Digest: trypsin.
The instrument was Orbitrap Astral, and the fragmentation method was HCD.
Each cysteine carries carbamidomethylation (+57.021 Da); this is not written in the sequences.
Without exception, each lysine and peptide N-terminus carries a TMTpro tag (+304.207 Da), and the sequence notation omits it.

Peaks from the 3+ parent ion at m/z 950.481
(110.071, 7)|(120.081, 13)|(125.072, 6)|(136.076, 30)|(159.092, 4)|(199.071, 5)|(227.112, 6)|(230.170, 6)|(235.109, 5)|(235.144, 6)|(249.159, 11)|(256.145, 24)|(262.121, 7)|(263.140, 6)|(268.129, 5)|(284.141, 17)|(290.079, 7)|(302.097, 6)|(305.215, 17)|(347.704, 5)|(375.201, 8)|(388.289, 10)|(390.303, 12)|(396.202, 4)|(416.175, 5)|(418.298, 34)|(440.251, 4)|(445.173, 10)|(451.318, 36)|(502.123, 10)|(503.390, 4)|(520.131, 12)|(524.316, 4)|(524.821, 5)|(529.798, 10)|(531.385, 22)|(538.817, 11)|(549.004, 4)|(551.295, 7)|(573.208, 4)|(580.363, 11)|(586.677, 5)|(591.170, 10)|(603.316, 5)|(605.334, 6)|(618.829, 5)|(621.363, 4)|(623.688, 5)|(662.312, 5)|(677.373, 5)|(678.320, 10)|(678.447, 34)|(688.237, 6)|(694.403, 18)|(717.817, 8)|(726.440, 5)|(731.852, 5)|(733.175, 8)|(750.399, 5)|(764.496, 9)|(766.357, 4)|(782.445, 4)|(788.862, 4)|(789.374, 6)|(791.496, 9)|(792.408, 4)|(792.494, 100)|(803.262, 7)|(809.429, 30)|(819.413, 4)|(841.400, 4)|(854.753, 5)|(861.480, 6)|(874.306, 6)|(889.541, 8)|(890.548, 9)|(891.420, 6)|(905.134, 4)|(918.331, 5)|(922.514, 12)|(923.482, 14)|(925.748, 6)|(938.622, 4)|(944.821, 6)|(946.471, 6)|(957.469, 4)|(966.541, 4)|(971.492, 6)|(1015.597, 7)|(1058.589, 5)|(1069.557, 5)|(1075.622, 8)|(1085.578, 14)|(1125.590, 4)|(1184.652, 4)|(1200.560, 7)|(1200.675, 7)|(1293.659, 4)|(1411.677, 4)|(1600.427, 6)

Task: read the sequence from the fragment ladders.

The precursor has m/z 950.481 and charge 3+, which gives a neutral mass of 2848.421 Da.

The y series is read from the C-terminus and starts from water plus a proton (19.018):
y1 451.318: +432.300 = K(+304.21)
y2 580.363: +129.045 = E
y3 694.403: +114.040 = N
y4 809.429: +115.026 = D
y5 922.514: +113.085 = L/I
y6 1085.578: +163.064 = Y
y7 1184.652: +99.074 = V
Taking the last y ion from MH+ leaves 1664.78 = a gap of unknown composition

For the b series, read from the N-terminus and start from a proton (1.007):
b1 418.298: +417.291 = L/I with the terminal +304.21
b2 531.385: +113.087 = L/I
b3 678.447: +147.062 = F
b4 792.494: +114.047 = N
b5 889.541: +97.047 = P
b6 1075.622: +186.081 = W

Given the precursor mass, the b ion at 1075.622 and the y ion at 1184.652 break bonds that are 590.16 apart: a gap of unknown composition

Together the steps give LLFNPW{590.16}VYLDNEK, with each open stretch written as its mass. I and L are not distinguished.

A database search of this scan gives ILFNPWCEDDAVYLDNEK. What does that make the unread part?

The gap of 590.16 is C[Carbamidomethyl]EDDA, calculated 590.164.
The peptide's calculated mass is 2848.424 Da.

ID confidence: 0.99
Assignments: 120.08 (imm(F)) | 136.08 (imm(Y)) | 159.09 (imm(W)) | 235.14 (int VY-CO) | 256.15 (int PW-CO) | 263.14 (int VY) | 284.14 (int PW) | 290.08 (int CE) | 302.10 (int DDA) | 305.22 (intact tag) | 347.70 (y3^2) | 375.20 (int LFN) | 390.30 (a1) | 418.30 (b1) | 451.32 (y1) | 503.39 (a2) | 520.13 (int CEDD) | 531.39 (b2) | 573.21 (int PWCE) | 580.36 (y2) | 677.37 (y3-NH3) | 678.45 (b3) | 688.24 (int PWCED) | 694.40 (y3) | 764.50 (a4) | 792.41 (y4-NH3) | 792.49 (b4) | 803.26 (int PWCEDD) | 809.43 (y4) | 889.54 (b5) | 890.55 (b5 isotope) | 922.51 (y5) | 1058.59 (b6-NH3) | 1075.62 (b6) | 1085.58 (y6) | 1184.65 (y7)